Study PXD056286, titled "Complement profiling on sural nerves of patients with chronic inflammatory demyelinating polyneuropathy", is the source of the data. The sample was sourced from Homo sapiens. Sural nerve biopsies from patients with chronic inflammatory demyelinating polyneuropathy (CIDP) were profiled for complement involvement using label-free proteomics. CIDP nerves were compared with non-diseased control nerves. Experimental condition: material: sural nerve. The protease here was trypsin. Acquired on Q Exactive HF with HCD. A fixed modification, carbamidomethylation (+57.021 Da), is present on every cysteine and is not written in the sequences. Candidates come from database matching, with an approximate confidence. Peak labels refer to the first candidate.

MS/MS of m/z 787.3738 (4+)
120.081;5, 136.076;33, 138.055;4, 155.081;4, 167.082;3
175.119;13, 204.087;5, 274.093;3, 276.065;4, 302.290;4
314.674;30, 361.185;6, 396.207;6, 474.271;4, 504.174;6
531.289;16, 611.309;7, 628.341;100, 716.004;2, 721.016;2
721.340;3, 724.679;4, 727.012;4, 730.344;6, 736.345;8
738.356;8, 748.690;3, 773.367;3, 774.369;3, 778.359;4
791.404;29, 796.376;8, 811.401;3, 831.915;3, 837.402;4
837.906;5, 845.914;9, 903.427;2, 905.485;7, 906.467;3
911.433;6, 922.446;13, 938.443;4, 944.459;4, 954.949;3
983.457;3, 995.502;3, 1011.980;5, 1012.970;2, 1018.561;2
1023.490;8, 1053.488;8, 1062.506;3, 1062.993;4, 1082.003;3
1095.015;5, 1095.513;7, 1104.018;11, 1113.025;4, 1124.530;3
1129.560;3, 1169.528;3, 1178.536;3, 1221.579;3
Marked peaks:
136.076: imm(Y)
155.081: int(PG)
175.119: y1+
276.065: b2+
314.674: y6++
361.185: y3+
396.207: y7++
474.271: y4+
504.174: b4+
531.289: y5+
611.309: y6-NH3+
628.341: y6+
730.344: b12-H2O++
773.367: b6+
774.369: y7-NH3+
778.359: y15++
791.404: y7+
796.376: b13++
837.402: b14-NH3++
837.906: b14-NH3++ isotope
845.914: b14++
911.433: b15++
922.446: y8+
954.949: b16++
983.457: b17++
1011.980: b18++
1023.490: y9+
1053.488: b19-H2O++
1062.506: b19++
1104.018: b20-H2O++
1113.025: b20++
1124.530: y10+
1129.560: b9+
1169.528: b21-H2O++
1178.536: b21++
1221.579: y12-NH3+
Leading candidate: CDIDIRKDLYANNVMSGGTTMYPGIADR
ID confidence: 99%
Lower-ranked matches: none
Modified residues: only the fixed ones | Monoisotopic mass: 3145.4631 Da | Bond coverage: 18 of 27 | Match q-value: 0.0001 | From protein: Actin, alpha skeletal muscle (ACTA1, P68133)